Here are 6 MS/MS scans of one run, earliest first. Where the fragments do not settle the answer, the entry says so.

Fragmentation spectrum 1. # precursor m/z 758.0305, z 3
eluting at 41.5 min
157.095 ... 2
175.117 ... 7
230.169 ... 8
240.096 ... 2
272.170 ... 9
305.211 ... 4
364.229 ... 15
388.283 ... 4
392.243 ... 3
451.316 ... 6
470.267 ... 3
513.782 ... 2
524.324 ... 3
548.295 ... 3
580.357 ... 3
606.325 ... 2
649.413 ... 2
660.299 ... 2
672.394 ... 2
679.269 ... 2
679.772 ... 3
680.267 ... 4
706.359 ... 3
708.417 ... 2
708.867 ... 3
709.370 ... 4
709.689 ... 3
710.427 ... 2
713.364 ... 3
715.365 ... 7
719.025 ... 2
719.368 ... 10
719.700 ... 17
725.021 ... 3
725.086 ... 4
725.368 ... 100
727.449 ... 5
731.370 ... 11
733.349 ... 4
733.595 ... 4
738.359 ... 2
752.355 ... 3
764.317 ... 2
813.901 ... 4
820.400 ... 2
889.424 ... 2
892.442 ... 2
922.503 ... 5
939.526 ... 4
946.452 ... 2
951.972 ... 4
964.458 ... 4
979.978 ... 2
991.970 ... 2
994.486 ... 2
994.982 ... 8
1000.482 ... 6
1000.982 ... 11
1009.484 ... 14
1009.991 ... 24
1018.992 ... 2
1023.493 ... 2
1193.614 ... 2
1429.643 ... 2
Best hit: [+304.2071]-SSS[+79.9663]QSGSGPSSPDSVLRPR [50%] / [+304.2071]-SS[+79.9663]SQSGSGPSSPDSVLRPR [35%] / [+304.2071]-SSSQS[+79.9663]GSGPSSPDSVLRPR [5%]
From protein: Leucine-rich repeat and calponin homology domain-containing protein 4 (LRCH4, O75427); Taxon: Homo sapiens
What each peak is (first sequence):
175.12: y1
272.17: y2
727.45: y6
364.23: y6^2+
939.53: y8
470.27: y8^2+
513.78: y9^2+
706.36: y14^2+
813.90: y16^2+
392.24: b1
524.32: y4-NH3
710.43: y6-NH3
922.50: y8-NH3
1193.61: y11-NH3
548.30: b3-H3PO4
820.40: b6-H3PO4
964.46: b8-H3PO4
951.97: b17-H3PO4^2+
725.37: p-H3PO4^3+
752.36: p-NH3^3+
305.21: tag ion

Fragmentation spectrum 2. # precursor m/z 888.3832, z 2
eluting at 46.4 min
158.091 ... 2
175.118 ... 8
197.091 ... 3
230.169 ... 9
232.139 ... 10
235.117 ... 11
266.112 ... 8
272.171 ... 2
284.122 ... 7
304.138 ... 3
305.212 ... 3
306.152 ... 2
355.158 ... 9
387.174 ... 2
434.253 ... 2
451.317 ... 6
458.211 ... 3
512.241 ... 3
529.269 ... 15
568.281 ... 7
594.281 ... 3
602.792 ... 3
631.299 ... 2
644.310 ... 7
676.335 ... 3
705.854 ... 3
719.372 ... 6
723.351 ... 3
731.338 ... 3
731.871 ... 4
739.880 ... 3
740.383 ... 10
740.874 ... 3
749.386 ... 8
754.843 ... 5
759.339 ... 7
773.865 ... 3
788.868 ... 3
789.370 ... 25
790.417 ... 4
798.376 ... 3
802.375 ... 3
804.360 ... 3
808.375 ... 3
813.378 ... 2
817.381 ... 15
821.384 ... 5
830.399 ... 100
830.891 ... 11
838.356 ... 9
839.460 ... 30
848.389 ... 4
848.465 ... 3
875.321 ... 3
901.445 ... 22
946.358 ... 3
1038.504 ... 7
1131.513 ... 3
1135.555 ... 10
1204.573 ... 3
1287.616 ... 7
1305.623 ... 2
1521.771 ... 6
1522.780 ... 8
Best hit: [+42.0106]-ATSATS[+79.9663]PHAPGFPAEGR [98%]
Mods: acetylation on the N-terminus and phosphorylation on S6; Mass error: -8.9 ppm; From protein: tRNA:m(4)X modification enzyme TRM13 homolog (TRMT13, Q9NUP7); Taxon: Homo sapiens
What each peak is:
175.12: y1
232.14: y2
529.27: y5
676.34: y6
901.45: y9
1038.50: y10
1135.56: y11
568.28: y11^2+
875.32: b8
946.36: b9
158.09: y1-NH3
512.24: y5-NH3
813.38: y8-NH3
1204.57: y12-H3PO4
602.79: y12-H3PO4^2+
1305.62: y13-H3PO4
197.09: b2-H2O
284.12: b3-H2O
355.16: b4-H2O
848.39: b9-H3PO4
235.12: int. PH
306.15: int. PHA

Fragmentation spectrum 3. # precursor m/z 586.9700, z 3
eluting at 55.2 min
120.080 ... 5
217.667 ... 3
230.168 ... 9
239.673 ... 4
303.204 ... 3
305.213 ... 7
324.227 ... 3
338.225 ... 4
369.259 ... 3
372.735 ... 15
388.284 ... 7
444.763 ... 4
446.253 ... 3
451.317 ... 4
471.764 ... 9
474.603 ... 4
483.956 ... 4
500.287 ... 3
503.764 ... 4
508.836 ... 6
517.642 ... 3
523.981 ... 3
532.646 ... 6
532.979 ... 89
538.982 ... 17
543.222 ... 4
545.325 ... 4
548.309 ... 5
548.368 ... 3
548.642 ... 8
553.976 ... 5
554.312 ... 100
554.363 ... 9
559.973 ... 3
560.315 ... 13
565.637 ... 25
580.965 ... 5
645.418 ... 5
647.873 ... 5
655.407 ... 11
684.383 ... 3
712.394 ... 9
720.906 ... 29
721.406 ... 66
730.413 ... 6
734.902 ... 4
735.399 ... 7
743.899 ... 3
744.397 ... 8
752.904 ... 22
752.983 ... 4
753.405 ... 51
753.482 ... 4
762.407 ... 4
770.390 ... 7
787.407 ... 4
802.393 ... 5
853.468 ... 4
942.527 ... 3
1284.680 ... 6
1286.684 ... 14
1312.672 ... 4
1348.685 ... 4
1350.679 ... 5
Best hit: [+304.2071]-RTLS[+79.9663]M[+15.9949]DK[+304.2071]GF [95%]
Mods: a TMTpro tag on the N-terminus, phosphorylation on S4, oxidation on M5 and a TMTpro tag on K7; Mass error: -8.6 ppm; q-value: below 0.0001; From protein: ATP-dependent 6-phosphofructokinase, liver type (PFKL, P17858); Taxon: Homo sapiens
What each peak is:
655.41: y3
338.23: b3^2+
753.41: y4-NH3
853.47: y5-CH4SO
372.74: b4-H3PO4^2+
446.25: b5-H3PO4^2+
503.76: b6-H3PO4^2+
554.31: p-H3PO4^3+
580.97: p-H2O^3+
120.08: F immonium
305.21: tag ion

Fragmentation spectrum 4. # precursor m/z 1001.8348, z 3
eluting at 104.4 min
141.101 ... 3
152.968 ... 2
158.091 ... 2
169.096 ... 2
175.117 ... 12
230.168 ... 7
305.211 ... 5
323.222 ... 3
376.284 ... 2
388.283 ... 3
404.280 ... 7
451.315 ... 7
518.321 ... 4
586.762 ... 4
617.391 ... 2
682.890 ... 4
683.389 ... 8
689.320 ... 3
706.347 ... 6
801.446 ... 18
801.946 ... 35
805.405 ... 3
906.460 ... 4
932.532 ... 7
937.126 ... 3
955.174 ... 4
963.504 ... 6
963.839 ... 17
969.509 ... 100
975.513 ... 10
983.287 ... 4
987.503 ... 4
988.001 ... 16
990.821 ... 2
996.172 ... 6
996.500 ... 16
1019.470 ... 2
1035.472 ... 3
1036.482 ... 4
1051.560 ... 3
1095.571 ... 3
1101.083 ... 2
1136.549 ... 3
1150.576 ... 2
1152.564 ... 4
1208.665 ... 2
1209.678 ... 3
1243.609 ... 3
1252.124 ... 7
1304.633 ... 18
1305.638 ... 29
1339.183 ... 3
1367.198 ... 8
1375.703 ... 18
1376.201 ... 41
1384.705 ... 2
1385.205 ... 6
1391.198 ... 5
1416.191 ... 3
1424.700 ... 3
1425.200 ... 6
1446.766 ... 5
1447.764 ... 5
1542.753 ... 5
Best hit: [+304.2071]-VNVTVDYIRPAS[+79.9663]PATETVPAFSER [99%]
Mods: a TMTpro tag on the N-terminus and phosphorylation on S12; Mass error: -8.3 ppm; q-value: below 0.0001; From protein: Staphylococcal nuclease domain-containing protein 1 (SND1, Q7KZF4); Taxon: Homo sapiens
What each peak is:
175.12: y1
706.35: y6
805.41: y7
906.46: y8
1136.55: y10
1304.63: y12
1036.48: y18^2+
404.28: b1
518.32: b2
617.39: b3
932.53: b6
1208.67: b8
682.89: b9^2+
158.09: y1-NH3
689.32: y6-NH3
987.50: y18-H3PO4^2+
801.45: b12-H3PO4^2+
376.28: a1
996.17: p-NH3^3+
305.21: tag ion
996.50: p-NH3^3+ 13C
1209.68: b8 13C

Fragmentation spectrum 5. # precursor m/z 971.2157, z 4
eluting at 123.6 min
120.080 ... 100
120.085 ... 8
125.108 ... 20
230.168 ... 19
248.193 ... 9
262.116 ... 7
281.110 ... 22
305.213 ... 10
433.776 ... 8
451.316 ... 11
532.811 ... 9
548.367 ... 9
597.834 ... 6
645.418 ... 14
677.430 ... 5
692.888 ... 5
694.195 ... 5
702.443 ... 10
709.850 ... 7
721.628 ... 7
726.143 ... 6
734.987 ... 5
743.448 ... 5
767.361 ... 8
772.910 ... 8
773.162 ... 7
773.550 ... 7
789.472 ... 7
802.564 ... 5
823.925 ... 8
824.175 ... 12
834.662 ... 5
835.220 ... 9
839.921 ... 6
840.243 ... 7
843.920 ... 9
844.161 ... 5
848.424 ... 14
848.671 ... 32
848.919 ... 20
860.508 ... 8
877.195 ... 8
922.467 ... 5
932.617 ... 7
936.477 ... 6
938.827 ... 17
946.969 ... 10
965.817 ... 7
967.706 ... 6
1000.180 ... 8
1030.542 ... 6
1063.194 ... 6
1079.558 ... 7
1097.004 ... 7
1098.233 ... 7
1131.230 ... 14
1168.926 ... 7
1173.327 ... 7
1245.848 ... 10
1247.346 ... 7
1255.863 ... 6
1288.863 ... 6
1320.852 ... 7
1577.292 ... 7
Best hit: [+304.2071]-AIRLT[+79.9663]PVDGGGC[+57.0215]STSC[+57.0215]SSSGGGGTWGRSSGPPK[+304.2071] [10%] / [+304.2071]-AIRLTPVDGGGC[+57.0215]STSC[+57.0215]SSSGGGGTWGRS[+79.9663]SGPPK[+304.2071] [10%] / [+304.2071]-AIRLTPVDGGGC[+57.0215]STSC[+57.0215]SS[+79.9663]SGGGGTWGRSSGPPK[+304.2071] [5%] / [+304.2071]-AIRLTPVDGGGC[+57.0215]S[+79.9663]TSC[+57.0215]SSSGGGGTWGRSSGPPK[+304.2071] [5%] / something else [70%]
What each peak is (first sequence):
451.32: y1
548.37: y2
645.42: y3
702.44: y4
789.47: y5
305.21: tag ion

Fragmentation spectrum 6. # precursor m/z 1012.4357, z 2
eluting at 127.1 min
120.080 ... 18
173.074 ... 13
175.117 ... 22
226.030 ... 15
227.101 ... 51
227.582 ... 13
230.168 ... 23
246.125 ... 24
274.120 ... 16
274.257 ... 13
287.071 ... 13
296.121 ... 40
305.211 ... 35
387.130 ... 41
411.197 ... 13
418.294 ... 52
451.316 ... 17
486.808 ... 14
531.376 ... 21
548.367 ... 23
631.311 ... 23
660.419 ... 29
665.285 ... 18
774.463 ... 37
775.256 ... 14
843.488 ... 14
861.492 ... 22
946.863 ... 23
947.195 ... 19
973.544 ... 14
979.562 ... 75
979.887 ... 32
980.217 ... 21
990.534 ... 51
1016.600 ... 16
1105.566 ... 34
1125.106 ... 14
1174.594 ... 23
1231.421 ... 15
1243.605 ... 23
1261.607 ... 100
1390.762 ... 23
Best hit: [+304.2071]-ILENSEDS[+79.9663]SPEC[+57.0215]LF [50%] / [+304.2071]-ILENSEDSS[+79.9663]PEC[+57.0215]LF [45%]
From protein: Lymphoid-specific helicase (HELLS, Q9NRZ9); Taxon: Homo sapiens
What each peak is (first sequence):
665.29: y5
418.29: b1
531.38: b2
660.42: b3
774.46: b4
861.49: b5
990.53: b6
1105.57: b7
843.49: b5-H2O
1174.59: b8-H3PO4
1261.61: b9-H3PO4
387.13: int. PEC[+57.0215]
120.08: F immonium
305.21: tag ion

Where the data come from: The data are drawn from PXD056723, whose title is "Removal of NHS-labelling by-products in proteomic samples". Species in the dataset: Homo sapiens and Bos taurus. Recorded for this sample: strain: Expi293; material: cell line tryptic peptides; treatment: pooled quench conditions; extract: phosphopeptide enriched (Zr IMAC); pooled channels: Tris, hydroxylamine, methylamine quench. Digestion: trypsin. Spectra from Orbitrap Ascend, fragmentation method HCD.